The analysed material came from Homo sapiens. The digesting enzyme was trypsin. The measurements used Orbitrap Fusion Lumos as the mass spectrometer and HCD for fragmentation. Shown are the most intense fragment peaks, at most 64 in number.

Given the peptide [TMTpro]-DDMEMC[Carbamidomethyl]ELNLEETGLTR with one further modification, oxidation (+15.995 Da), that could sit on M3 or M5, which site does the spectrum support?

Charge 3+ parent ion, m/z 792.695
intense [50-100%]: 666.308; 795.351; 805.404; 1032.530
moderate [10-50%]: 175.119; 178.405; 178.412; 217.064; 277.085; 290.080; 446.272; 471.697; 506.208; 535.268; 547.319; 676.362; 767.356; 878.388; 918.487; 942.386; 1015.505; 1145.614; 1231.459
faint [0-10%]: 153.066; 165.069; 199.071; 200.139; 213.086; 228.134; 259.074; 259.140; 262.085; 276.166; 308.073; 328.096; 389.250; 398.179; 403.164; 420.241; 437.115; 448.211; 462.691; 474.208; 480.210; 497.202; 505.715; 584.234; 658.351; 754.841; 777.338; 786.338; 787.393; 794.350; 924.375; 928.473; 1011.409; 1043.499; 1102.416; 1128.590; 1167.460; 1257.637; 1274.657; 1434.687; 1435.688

b3 at 666.308 and b4 at 795.351 can be explained by M5 but not by M3. [TMTpro]-DDMEM[Oxidation]C[Carbamidomethyl]ELNLEETGLTR, modified at M5.

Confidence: almost certain
Fragment annotation: 175.119 -> y1 | 200.139 -> LN-CO internal | 228.134 -> LN internal | 259.074 -> EM[Oxidation]-H2O internal | 259.140 -> y2-NH3 | 262.085 -> C[Carbamidomethyl]E-CO internal | 276.166 -> y2 | 277.085 -> EM[Oxidation] internal | 290.080 -> C[Carbamidomethyl]E internal | 308.073 -> M[Oxidation]C[Carbamidomethyl] internal | 389.250 -> y3 | 403.164 -> C[Carbamidomethyl]EL internal | 420.241 -> b1 | 437.115 -> EM[Oxidation]C[Carbamidomethyl] internal | 446.272 -> y4 | 535.268 -> b2 | 547.319 -> y5 | 658.351 -> y6-H2O | 666.308 -> b3 | 676.362 -> y6 | 767.356 -> a4 | 777.338 -> b4-H2O | 787.393 -> y7-H2O | 795.351 -> b4 | 805.404 -> y7 | 878.388 -> b5-CH4SO | 918.487 -> y8 | 924.375 -> b5-H2O | 942.386 -> b5 | 1015.505 -> y9-NH3 | 1032.530 -> y9 | 1102.416 -> b6 | 1128.590 -> y10-NH3 | 1145.614 -> y10 | 1167.460 -> b7-CH4SO | 1231.459 -> b7 | 1257.637 -> y11-NH3 | 1274.657 -> y11 | 1434.687 -> y12 | 1435.688 -> y12 isotope